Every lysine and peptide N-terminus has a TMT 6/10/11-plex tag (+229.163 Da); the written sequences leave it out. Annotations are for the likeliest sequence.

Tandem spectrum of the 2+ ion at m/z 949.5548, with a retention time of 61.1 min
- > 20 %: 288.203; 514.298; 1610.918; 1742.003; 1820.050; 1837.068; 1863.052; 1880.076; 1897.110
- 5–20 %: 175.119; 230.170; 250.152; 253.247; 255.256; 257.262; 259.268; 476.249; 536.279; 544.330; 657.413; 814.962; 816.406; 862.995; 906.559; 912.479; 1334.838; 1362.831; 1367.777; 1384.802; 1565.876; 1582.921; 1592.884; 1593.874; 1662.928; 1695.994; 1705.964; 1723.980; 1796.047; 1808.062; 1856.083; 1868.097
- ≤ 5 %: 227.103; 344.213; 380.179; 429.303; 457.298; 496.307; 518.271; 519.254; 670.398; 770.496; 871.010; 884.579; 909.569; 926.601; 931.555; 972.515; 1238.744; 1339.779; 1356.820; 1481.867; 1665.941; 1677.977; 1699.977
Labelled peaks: y1 +R 175.119 | y2 +I 288.203 | y4 +PE 514.298 | y8 972.515 | b2 +GG 344.213 | b3 +L 457.298 | b4 +S 544.330 | b5 +L 657.413 | b6 +I 770.496 | b7 +R 926.601 | b11 1384.802 | b12 +P 1481.867 | b13 +E 1610.918 | b14 +I 1723.980 | b7-NH3 909.569 | b11-NH3 1367.777 | b13-H2O 1592.884 | b13-NH3 1593.874 | a3 429.303 | a11 1356.820 | a13 1582.921 | a14 1695.994 | intact tag 230.170
Possible peptides:
1. GGLSLIRPPLEPEIR with a sodium ion in place of a proton (+21.982 Da) (unlocalised), 90%
Protein's organism: Pisum sativum

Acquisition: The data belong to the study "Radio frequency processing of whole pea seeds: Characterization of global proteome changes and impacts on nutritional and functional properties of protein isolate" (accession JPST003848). Sampled organism(s): Lathyrus oleraceus subsp. oleraceus. Recorded for this sample: material: seed protein isolate. The proteins were cleaved with trypsin. Mass spectrometer: Q Exactive.